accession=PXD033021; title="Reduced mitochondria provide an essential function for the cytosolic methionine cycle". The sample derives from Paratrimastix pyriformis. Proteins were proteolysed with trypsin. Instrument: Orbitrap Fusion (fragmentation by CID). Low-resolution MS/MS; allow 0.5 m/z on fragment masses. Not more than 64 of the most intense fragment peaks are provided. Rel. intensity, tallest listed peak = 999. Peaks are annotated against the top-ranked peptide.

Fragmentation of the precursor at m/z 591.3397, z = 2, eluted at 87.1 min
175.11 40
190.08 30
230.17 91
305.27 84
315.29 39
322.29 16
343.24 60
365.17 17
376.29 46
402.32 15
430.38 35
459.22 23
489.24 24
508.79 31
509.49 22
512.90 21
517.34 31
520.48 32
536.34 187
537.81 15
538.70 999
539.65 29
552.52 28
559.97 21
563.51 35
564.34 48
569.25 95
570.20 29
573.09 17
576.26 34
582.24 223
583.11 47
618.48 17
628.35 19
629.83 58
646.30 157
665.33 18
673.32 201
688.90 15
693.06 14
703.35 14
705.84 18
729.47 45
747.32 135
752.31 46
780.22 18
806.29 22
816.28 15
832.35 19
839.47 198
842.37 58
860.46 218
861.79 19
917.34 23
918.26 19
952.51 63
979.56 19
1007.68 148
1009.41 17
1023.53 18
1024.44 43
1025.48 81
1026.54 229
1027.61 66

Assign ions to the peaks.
{"582.24": "parent-H2O^2", "860.46": "b6", "839.47": "y7", "536.34": "y4", "646.30": "b4", "1007.68": "b7", "747.32": "b5", "305.27": "y2-NH3", "343.24": "b1", "842.37": "b6-H2O", "752.31": "y6", "729.47": "b5-H2O", "175.11": "y1", "315.29": "a1", "430.38": "b2", "517.34": "b3", "489.24": "a3"}

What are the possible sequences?
[TMT6plex]-LSSETIFR
Match confidence: 99%
Close rivals: none